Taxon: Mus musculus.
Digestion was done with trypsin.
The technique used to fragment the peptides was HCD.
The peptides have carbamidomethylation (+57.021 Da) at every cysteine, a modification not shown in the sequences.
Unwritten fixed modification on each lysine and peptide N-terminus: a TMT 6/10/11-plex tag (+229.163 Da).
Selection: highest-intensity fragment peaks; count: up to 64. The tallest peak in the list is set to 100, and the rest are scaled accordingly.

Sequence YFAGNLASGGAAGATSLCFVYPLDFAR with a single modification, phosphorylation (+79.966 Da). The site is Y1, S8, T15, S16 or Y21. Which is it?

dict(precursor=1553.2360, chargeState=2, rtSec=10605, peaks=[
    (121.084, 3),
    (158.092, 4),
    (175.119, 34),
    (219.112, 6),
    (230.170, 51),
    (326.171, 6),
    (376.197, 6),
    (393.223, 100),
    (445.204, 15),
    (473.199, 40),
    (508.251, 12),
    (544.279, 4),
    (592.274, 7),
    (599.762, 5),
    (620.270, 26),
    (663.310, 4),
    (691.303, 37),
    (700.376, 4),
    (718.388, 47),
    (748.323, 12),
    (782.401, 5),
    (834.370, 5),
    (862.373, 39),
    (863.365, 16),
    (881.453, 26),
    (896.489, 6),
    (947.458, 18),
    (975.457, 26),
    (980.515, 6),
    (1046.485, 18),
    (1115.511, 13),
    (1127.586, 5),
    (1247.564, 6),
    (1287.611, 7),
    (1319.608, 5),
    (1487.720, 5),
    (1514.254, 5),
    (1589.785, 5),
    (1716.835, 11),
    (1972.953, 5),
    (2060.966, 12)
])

There is a fit between b1 at 473.199, b3 at 691.303 and b5 at 862.373 and Y1, and none between b1 at 473.199, b3 at 691.303 and b5 at 862.373 and S8. The ion evidence from b1 at 473.199, b3 at 691.303 and b5 at 862.373 matches a modified Y1 and not a modification on T15. b1 at 473.199, b3 at 691.303 and b5 at 862.373: consistent with Y1, not with S16. Y[+79.9663]FAGNLASGGAAGATSLCFVYPLDFAR, modified at Y1.

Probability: 0.99
Assigned peaks:
m/z 158.092: y1-NH3
m/z 175.119: y1
m/z 219.112: internal FA
m/z 230.170: cleaved tag
m/z 326.171: internal PLD
m/z 376.197: y3-NH3
m/z 393.223: y3
m/z 445.204: a1
m/z 473.199: b1
m/z 508.251: y4
m/z 544.279: internal PLDFA
m/z 592.274: a2
m/z 620.270: b2
m/z 663.310: a3
m/z 691.303: b3
m/z 700.376: y6-H2O
m/z 718.388: y6
m/z 748.323: b4
m/z 834.370: a5
m/z 862.373: b5
m/z 881.453: y7
m/z 947.458: a6
m/z 975.457: b6
m/z 980.515: y8
m/z 1046.485: b7
m/z 1115.511: b8-H2O
m/z 1127.586: y9
m/z 1247.564: b10
m/z 1287.611: y10
m/z 1487.720: y12
m/z 1716.835: y15
m/z 1972.953: y19